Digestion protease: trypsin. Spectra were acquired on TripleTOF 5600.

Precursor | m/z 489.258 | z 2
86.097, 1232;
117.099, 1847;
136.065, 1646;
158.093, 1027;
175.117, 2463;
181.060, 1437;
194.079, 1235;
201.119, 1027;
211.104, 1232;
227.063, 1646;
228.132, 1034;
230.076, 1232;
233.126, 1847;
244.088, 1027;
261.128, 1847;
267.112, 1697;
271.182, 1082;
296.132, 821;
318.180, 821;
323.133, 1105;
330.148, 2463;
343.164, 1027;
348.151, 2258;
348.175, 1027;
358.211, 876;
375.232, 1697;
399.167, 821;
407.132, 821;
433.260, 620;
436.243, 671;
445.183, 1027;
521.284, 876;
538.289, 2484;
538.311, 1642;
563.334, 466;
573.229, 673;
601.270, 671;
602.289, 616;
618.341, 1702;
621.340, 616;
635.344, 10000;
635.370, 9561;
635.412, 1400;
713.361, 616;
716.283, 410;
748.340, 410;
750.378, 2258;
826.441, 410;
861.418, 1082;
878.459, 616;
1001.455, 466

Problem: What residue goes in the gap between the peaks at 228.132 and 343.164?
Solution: A difference of 115.032 is observed; it matches aspartate (D), residue mass 115.027.

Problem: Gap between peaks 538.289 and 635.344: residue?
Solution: The peaks are 97.055 apart, matching proline (P) with residue mass 97.053.

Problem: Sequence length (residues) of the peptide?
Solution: Length: 8 residues.

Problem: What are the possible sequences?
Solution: VQDPYSLR
Assignment confidence: very strong, 98%

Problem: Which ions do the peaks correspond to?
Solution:
  86.097 immonium L/I
  158.093 y1-NH3
  175.117 y1
  211.104 b2-NH3
  228.132 b2
  318.180 y5++
  343.164 b3
  348.151 internal-PYS
  358.211 y3-NH3
  375.232 y3
  538.289 y4
  635.344 y5
  750.378 y6
  861.418 y7-NH3

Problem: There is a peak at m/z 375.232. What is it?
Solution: Identity of m/z 375.232: y3 - the last 3 residues (SLR), charge 1+.

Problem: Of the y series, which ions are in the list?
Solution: y1, y3, y4, y5 and y6.

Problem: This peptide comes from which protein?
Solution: Histidine ammonia-lyase (hutH, A6T6L1), residues 278 to 285.

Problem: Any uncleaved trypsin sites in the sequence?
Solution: No missed cleavages.